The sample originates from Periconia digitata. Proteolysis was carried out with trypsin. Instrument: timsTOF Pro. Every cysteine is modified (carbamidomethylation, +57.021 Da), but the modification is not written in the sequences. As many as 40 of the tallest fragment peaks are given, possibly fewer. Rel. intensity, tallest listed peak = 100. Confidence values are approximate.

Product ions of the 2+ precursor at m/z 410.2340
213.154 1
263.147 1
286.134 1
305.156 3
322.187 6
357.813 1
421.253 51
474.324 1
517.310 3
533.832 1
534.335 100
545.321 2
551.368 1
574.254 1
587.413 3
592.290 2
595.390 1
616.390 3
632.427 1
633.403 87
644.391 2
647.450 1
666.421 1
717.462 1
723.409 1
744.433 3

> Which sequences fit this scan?
GEVLVFR [confident]

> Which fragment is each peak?
y2 = 322.187; y3 = 421.253; y4 = 534.335; y5 = 633.403; y2-17 = 305.156; y4-17 = 517.310; y5-17 = 616.390; y6-18 = 744.433

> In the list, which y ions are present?
y2, y3, y4 and y5.

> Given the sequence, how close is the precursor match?
Theory gives m/z 410.2398; the error is then -14.1 ppm.

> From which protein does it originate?
ABC transporter domain-containing protein (PDIGIT_LOCUS9328, A0A9W4UJW4), residues 965 to 971; number of other genes with the same peptide: 1.

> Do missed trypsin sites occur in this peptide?
No site was missed.